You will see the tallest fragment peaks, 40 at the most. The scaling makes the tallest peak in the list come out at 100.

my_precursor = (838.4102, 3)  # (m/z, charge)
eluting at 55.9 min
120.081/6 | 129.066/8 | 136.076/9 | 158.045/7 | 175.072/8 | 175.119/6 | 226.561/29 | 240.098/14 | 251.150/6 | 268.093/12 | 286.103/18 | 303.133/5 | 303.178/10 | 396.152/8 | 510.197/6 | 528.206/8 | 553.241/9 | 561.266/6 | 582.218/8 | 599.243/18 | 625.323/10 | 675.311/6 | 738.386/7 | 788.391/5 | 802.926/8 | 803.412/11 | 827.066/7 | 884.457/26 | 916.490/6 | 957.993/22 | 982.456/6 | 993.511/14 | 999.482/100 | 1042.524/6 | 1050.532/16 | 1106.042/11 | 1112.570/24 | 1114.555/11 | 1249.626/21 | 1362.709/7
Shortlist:
#1 (fo)-EQQNAFYEILHLPNLNEEQR (prob. 85%)
Molecular formula: C110H165N31O37
Theoretical neutral mass: 2512.1983 Da
Error: +4.2 ppm
Share of listed intensity explained: 77%
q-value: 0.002
From protein: Immunoglobulin G-binding protein A (spa, P38507)
Species: Staphylococcus aureus
Observed mass: 2512.209 Da
Residues the ladder does not order: E8-I9, P13-N14
What each peak is:
120.081/6 "Imm-F" | 129.066/8 "unknown" | 136.076/9 "Imm-Y" | 158.045/7 "b(1)" | 175.072/8 "unknown" | 175.119/6 "y(1)" | 226.561/29 "unknown" | 240.098/14 "unknown" | 251.150/6 "internal LH" | 268.093/12 "b(2)-H2O" | 286.103/18 "b(2)" | 303.133/5 "unknown" | 303.178/10 "y(2)" | 396.152/8 "b(3)-H2O" | 510.197/6 "b(4)-H2O" | 528.206/8 "b(4)" | 553.241/9 "unknown" | 561.266/6 "y(4)" | 582.218/8 "b(5)-NH3" | 599.243/18 "b(5)" | 625.323/10 "y(10)++" | 675.311/6 "y(5)" | 738.386/7 "unknown" | 788.391/5 "y(6)" | 802.926/8 "y(13)++" | 803.412/11 "unknown" | 827.066/7 "unknown" | 884.457/26 "y(14)++" | 916.490/6 "unknown" | 957.993/22 "y(15)++" | 982.456/6 "y(8)-NH3" | 993.511/14 "y(16)++" | 999.482/100 "y(8)" | 1042.524/6 "unknown" | 1050.532/16 "y(17)++" | 1106.042/11 "unknown" | 1112.570/24 "y(9)" | 1114.555/11 "y(18)++" | 1249.626/21 "y(10)" | 1362.709/7 "y(11)"

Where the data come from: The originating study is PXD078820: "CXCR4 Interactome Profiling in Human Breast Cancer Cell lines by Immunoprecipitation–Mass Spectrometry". The sample was taken from Homo sapiens. Sample conditions: material: breast cancer cells; treatment: IgG control immunoprecipitation. Proteins were proteolysed with trypsin. Measured on Q Exactive HF (HCD).